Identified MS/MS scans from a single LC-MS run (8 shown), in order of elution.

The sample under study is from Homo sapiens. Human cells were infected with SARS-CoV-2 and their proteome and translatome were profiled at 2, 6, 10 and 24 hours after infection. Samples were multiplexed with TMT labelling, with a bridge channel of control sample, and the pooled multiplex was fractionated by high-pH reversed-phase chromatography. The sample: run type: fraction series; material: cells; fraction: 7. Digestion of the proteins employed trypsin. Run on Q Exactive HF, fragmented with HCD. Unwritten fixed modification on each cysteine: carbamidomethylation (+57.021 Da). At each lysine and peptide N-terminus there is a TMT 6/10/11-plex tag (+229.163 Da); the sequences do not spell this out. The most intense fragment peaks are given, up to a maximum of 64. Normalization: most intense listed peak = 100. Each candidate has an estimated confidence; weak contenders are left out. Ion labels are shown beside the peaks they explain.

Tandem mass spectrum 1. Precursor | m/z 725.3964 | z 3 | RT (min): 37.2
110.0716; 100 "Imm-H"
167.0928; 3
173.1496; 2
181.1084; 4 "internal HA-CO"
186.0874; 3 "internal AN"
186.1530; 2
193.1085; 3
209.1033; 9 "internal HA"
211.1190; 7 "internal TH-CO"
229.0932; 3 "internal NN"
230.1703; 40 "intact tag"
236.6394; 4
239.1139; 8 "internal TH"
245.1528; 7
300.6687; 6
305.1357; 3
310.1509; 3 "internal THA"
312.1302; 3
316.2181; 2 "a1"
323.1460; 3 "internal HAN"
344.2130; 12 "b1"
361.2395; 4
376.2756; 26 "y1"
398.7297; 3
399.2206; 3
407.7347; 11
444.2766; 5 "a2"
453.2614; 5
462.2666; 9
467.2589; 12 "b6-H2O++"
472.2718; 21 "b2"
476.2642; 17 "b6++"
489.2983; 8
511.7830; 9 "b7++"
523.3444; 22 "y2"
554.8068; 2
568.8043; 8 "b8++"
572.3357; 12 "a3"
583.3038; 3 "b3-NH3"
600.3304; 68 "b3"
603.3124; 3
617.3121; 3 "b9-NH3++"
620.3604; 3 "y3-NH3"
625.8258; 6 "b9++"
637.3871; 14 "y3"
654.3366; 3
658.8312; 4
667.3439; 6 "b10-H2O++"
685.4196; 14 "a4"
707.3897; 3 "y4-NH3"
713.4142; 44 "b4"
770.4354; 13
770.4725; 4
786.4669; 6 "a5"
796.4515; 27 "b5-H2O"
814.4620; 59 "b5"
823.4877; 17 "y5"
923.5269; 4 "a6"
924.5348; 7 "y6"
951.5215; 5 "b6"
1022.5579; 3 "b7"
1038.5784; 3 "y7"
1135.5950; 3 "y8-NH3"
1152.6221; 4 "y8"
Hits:
- NQQITHANNTVSNFK, probability 99%
Elemental formula: C88[13C]8H154N26[15N]2O29
Calculated monoisotopic mass: 2173.1646 Da
Intensity explained: 86%
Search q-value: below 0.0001
Protein: Heat shock protein 105 kDa (HSPH1, Q92598)

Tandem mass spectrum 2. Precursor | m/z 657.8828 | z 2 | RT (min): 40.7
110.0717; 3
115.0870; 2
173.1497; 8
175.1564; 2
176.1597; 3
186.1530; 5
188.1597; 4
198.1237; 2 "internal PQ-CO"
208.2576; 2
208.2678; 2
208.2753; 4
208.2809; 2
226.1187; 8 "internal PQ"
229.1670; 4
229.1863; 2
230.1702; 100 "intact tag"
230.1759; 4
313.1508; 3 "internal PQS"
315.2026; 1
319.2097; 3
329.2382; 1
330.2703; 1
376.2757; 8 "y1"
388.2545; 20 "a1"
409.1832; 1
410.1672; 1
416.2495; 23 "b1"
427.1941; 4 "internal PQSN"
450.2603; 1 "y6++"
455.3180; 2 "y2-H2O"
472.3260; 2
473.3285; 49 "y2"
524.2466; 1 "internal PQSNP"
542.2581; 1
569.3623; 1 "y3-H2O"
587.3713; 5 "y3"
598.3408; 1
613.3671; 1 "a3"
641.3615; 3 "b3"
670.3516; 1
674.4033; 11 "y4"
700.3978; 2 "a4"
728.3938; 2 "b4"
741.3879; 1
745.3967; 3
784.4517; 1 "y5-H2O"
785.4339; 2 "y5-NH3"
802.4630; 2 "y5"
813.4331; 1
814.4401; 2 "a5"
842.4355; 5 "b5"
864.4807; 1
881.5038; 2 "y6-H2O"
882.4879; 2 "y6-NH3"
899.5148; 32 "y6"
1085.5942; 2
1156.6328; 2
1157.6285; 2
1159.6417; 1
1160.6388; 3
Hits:
- WPQSNPK, probability 99%
Elemental formula: C55[13C]8H97N13[15N]2O15
Calculated monoisotopic mass: 1313.7498 Da
Intensity explained: 79%
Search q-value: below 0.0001
Protein: Apoptotic chromatin condensation inducer in the nucleus (ACIN1, Q9UKV3)

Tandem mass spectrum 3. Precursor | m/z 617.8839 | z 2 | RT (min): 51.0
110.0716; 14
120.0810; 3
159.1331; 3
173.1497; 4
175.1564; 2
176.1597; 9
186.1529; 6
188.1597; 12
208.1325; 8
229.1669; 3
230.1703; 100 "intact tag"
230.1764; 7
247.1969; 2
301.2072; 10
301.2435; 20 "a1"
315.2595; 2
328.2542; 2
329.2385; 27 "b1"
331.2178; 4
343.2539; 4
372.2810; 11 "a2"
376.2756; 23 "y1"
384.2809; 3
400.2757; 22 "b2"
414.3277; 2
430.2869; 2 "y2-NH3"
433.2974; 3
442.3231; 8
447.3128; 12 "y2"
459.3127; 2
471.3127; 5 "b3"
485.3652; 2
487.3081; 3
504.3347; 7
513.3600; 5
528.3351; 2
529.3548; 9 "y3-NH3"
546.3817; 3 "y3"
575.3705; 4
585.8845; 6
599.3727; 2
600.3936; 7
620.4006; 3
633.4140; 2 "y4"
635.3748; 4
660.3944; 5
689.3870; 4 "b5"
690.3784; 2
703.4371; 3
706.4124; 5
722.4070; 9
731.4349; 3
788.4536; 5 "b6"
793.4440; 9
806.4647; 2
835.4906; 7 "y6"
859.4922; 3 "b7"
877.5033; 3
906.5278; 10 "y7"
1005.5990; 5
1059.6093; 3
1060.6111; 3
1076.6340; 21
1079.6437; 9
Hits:
- VAAMSVAK, probability 99%
Elemental formula: C49[13C]8H101N11[15N]2O14S
Calculated monoisotopic mass: 1233.7521 Da
Intensity explained: 52%
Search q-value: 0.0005

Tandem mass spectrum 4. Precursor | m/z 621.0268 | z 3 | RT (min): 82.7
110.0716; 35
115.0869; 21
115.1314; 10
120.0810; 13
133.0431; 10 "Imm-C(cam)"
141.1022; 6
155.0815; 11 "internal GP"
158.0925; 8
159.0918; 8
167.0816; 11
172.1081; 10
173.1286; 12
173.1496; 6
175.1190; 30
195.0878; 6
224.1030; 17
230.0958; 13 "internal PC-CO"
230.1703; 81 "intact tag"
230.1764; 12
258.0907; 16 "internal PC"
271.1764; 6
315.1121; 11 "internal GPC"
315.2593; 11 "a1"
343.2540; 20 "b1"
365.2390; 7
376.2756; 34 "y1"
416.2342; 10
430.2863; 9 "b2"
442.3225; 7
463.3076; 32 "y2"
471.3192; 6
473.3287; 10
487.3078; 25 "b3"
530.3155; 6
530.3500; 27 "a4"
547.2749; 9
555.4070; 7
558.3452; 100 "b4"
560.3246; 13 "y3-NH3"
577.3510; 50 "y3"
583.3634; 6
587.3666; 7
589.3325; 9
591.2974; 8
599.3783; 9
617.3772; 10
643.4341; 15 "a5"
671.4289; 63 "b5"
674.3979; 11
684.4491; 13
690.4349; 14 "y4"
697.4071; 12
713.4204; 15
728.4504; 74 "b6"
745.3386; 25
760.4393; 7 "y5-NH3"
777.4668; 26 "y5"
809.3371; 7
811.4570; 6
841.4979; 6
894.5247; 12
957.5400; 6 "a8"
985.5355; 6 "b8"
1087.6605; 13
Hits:
- ISGAIGPCVSLNSK, probability 99%
Elemental formula: C75[13C]8H143N19[15N]2O24S
Calculated monoisotopic mass: 1860.0545 Da
Intensity explained: 60%
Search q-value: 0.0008
Protein: Protein transport protein Sec23A (SEC23A, Q15436)

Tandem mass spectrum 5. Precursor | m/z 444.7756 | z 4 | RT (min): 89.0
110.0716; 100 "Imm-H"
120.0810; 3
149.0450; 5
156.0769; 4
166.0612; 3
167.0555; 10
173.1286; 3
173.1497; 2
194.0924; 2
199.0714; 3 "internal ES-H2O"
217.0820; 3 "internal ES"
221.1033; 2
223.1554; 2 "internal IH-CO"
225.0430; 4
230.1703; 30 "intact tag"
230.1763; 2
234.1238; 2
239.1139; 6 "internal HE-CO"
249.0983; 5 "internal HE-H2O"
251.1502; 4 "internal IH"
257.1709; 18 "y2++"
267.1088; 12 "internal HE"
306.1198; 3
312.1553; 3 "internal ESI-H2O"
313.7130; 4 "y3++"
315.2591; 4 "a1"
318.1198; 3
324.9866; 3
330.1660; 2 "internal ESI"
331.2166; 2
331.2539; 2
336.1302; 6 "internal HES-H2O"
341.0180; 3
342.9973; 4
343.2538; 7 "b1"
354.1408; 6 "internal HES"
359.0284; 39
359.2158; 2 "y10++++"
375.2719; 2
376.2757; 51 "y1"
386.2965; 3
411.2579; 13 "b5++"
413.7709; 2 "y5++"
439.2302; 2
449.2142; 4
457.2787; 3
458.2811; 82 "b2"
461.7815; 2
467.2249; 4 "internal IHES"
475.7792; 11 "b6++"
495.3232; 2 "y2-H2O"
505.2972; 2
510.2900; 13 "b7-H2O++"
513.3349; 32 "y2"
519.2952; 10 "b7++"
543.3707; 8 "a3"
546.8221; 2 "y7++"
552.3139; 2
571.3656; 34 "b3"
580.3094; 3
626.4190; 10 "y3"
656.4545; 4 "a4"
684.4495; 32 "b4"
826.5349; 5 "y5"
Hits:
- LDLIHESILHK, probability 99%
Elemental formula: C76[13C]8H140N18[15N]2O21
Calculated monoisotopic mass: 1775.0711 Da
Intensity explained: 81%
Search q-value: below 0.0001
Protein: Eukaryotic translation initiation factor 4 gamma 2 (EIF4G2, P78344)

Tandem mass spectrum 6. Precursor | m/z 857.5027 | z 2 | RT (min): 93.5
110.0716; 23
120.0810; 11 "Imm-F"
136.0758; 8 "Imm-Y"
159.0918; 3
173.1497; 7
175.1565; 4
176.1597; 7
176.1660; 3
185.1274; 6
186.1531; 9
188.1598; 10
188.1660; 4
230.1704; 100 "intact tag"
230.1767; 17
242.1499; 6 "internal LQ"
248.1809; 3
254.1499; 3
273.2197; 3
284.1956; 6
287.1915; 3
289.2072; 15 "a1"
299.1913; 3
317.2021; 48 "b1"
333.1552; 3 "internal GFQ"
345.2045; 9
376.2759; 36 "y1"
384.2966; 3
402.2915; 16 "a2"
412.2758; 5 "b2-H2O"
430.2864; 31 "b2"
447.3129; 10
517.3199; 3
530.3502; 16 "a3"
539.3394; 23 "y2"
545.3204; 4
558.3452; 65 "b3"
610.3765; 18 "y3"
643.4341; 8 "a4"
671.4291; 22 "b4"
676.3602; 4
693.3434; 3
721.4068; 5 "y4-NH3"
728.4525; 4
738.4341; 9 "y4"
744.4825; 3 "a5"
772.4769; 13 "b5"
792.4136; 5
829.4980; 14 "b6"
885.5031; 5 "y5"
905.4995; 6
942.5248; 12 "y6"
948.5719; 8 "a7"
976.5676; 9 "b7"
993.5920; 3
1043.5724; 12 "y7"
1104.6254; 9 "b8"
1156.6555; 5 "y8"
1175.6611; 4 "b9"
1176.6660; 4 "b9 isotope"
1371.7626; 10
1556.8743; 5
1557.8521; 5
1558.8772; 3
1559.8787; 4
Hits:
- SLQLTGFQAYK, probability 99%
Elemental formula: C74[13C]8H130N16[15N]2O21
Calculated monoisotopic mass: 1712.9867 Da
Intensity explained: 73%
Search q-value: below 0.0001
Protein: Vacuolar protein sorting-associated protein 11 homolog (VPS11, Q9H270)

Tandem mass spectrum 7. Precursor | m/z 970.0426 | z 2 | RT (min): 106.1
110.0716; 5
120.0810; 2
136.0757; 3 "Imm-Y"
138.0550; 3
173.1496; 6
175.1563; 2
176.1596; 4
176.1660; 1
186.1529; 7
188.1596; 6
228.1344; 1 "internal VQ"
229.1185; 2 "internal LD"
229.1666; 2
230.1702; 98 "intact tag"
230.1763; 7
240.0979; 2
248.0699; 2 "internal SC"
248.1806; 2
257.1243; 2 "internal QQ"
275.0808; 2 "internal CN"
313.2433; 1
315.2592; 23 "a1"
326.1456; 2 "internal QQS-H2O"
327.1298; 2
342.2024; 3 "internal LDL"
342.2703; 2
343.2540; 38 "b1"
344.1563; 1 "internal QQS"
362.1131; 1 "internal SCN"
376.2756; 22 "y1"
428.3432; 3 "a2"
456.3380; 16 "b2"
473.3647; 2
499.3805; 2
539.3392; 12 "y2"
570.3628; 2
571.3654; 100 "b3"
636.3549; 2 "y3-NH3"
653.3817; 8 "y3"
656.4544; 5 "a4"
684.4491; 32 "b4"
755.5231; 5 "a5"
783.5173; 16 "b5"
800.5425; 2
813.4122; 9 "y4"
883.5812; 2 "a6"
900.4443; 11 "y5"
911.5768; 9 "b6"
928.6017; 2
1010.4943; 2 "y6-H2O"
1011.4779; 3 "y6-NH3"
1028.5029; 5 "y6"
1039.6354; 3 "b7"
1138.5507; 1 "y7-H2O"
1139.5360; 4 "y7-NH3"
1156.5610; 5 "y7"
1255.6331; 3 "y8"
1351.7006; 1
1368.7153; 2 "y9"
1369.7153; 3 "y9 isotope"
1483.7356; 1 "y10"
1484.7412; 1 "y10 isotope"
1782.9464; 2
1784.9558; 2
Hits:
- LLDLVQQSCNYK, probability 99%
Elemental formula: C80[13C]8H145N19[15N]2O25S
Calculated monoisotopic mass: 1938.0650 Da
Intensity explained: 87%
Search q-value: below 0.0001
Protein: NHP2-like protein 1 (SNU13, P55769)

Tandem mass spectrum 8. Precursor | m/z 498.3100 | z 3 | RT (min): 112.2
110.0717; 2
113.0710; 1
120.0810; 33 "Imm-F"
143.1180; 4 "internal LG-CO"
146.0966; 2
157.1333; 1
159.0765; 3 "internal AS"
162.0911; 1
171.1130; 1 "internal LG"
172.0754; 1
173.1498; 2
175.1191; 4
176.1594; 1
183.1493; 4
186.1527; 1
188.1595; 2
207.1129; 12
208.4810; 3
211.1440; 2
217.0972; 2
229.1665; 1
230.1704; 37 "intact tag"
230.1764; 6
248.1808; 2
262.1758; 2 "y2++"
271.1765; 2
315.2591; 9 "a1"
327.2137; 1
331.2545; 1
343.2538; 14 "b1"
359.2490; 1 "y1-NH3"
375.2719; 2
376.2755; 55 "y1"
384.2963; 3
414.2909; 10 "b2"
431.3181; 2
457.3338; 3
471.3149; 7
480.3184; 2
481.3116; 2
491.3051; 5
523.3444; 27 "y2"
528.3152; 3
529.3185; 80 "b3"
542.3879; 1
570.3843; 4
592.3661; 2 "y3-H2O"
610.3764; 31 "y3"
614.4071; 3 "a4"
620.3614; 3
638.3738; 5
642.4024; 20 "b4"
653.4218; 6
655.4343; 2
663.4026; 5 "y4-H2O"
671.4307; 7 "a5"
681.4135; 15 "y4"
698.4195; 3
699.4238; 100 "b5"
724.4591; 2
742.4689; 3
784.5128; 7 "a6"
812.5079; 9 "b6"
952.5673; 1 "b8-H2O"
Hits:
- IADLGLASFK, probability 99%
Elemental formula: C64[13C]8H119N13[15N]2O18
Calculated monoisotopic mass: 1491.9067 Da
Intensity explained: 81%
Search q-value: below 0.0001
Protein: Receptor-interacting serine/threonine-protein kinase 1 (RIPK1, Q13546)